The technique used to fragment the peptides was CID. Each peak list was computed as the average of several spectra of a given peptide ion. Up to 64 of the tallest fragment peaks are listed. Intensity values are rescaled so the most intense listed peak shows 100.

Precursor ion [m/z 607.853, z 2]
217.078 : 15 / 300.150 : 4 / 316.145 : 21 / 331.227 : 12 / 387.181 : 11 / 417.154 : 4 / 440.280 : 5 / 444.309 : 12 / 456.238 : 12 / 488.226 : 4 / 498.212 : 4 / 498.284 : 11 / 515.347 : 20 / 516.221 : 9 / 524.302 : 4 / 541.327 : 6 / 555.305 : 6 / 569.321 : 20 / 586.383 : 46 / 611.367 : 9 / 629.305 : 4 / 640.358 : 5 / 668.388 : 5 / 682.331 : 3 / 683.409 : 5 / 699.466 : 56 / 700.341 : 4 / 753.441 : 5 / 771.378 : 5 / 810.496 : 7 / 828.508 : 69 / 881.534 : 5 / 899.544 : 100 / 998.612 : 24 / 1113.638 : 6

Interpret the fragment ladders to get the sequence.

Since the precursor at m/z 607.853 has charge 2+, its neutral mass is 1213.691 Da.

y series, read from the C-terminus, beginning at water plus a proton (19.018):
y ion 331.227: +312.209 = a mass that would fit R + R
y ion 444.309: +113.082 = L/I
y ion 515.347: +71.038 = A
y ion 586.383: +71.036 = A
y ion 699.466: +113.083 = L/I
y ion 828.508: +129.042 = E
y ion 899.544: +71.036 = A
y ion 998.612: +99.068 = V
y ion 1113.638: +115.026 = D
The last y ion falls 101.06 short of MH+, which corresponds to T

Stepping through the b ions from the N-terminus, beginning from a proton (1.007):
b2 217.078: +216.071 = a gap consistent with D + T, or E + S
b3 316.145: +99.067 = V
b4 387.181: +71.036 = A
b5 516.221: +129.040 = E
b6 629.305: +113.084 = L/I
b7 700.341: +71.036 = A
b8 771.378: +71.037 = A

Result: TDVAELAAL[gap 312.209], incomplete where a mass is shown. Each L may be isoleucine.

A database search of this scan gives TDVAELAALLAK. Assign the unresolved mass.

LAK weighs 312.216, for the gap of 312.209.
Total: 1213.692 Da calculated, 1213.691 Da from the precursor.

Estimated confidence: secure, 99%
Ions assigned: 331.23 y3, 444.31 y4, 515.35 y5, 586.38 y6, 699.47 y7, 828.51 y8, 899.54 y9, 998.61 y10, 1113.64 y11, 217.08 b2, 316.15 b3, 387.18 b4, 516.22 b5, 629.31 b6, 700.34 b7, 771.38 b8, 810.50 y8-H2O, 881.53 y9-H2O, 498.21 b5-H2O, 682.33 b7-H2O, 488.23 a5, 300.15 int. VAE